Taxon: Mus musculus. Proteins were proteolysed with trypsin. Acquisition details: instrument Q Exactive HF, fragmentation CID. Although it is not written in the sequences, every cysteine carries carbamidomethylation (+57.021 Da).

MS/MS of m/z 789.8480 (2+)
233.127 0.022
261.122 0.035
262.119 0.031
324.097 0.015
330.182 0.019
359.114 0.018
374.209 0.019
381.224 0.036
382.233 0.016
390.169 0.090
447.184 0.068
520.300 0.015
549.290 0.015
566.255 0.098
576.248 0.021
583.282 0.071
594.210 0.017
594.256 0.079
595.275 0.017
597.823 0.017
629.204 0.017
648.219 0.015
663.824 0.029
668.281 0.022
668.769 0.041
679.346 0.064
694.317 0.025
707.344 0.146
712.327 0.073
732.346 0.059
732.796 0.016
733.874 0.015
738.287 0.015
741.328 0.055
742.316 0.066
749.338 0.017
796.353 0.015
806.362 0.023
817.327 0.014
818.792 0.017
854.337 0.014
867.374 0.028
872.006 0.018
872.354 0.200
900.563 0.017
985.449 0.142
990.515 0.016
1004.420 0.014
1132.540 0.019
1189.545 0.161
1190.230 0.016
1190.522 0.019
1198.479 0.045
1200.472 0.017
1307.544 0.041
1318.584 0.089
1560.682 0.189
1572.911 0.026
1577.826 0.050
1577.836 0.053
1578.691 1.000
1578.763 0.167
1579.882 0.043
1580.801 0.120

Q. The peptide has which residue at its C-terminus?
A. Lysine, written K.

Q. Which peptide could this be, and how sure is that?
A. PYEGFICESDHPK [almost certain]

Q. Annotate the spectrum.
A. 233.13 a2, 261.12 b2, 381.22 y3, 390.17 b3, 447.18 b4, 566.26 y5-NH3, 576.25 b5-H2O, 583.28 y5, 594.26 b5, 595.28 y10^2+, 668.28 b11^2+, 679.35 a6, 694.32 y6-H2O, 707.34 b6, 712.33 y6, 732.80 y12-NH3^2+, 741.33 y12^2+, 854.34 y7-H2O, 867.37 b7, 872.35 y7, 985.45 y8, 1189.55 y10, 1198.48 b10, 1318.58 y11, 1578.69 parent

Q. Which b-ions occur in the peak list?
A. b2, b3, b4, b5, b6, b7, b10 and b11.